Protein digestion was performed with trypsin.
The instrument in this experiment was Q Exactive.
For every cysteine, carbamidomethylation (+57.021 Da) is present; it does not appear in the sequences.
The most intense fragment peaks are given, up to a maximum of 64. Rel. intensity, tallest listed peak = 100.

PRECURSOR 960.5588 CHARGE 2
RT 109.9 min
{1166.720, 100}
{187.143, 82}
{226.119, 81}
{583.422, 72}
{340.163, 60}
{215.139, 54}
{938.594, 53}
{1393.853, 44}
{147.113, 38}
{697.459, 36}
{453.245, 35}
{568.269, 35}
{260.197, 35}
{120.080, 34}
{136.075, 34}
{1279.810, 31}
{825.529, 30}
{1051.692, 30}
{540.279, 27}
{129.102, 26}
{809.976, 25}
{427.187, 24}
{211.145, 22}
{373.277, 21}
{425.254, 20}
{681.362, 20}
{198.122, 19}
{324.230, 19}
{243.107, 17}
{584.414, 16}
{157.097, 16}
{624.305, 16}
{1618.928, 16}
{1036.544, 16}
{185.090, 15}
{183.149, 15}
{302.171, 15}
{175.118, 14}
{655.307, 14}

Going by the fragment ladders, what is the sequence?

The neutral mass is 1919.103 Da for the 2+ precursor at m/z 960.5588.

y series | from C-terminus | start H2O + H+ (19.018):
y1 147.113: +128.095 = K
y2 260.197: +113.084 = L/I
y3 373.277: +113.080 = L/I
y5 583.422: +210.145 = possibly L/I + P
y6 697.459: +114.037 = N
y7 825.529: +128.070 = Q
y8 938.594: +113.065 = L/I
y9 1051.692: +113.098 = L/I
y10 1166.720: +115.028 = D
y11 1279.810: +113.090 = L/I
y12 1393.853: +114.043 = N
The last y ion falls 526.26 short of MH+, which corresponds to a gap, left open

We read the b series from the N-terminus, starting from a proton (1.007):
b2 215.139: +214.132 = possibly L/I + T
b3 302.171: +87.032 = S

Joining the ladders at b 302.171 and y 1393.853: 225.09 = possibly P + Q

Partial sequence: {214.132}S{225.09}NLDLLQN{210.145}LLK. Each L may be isoleucine.

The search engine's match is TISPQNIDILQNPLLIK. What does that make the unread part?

TI weighs 214.132, for the gap of 214.132.
PQ weighs 225.111, for the gap of 225.09.
PL weighs 210.137, for the gap of 210.145.
Calculated mass 1919.109 Da; observed 1919.103 Da.

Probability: 99%
Fragment annotation: 147.113 (y1), 260.197 (y2), 373.277 (y3), 583.422 (y5), 697.459 (y6), 825.529 (y7), 938.594 (y8), 1051.692 (y9), 1166.720 (y10), 1279.810 (y11), 1393.853 (y12), 1618.928 (y14), 809.976 (y14++), 215.139 (b2), 302.171 (b3), 129.102 (y1-H2O), 624.305 (b6-NH3), 187.143 (a2), 157.097 (int(SP-CO)), 183.149 (int(PL-CO)), 185.090 (int(SP)), 198.122 (int(PQ-CO)), 211.145 (int(PL)), 226.119 (int(PQ)), 243.107 (int(QN)), 324.230 (int(PLL)), 340.163 (int(PQN)), 453.245 (int(PQNI)), 568.269 (int(PQNID))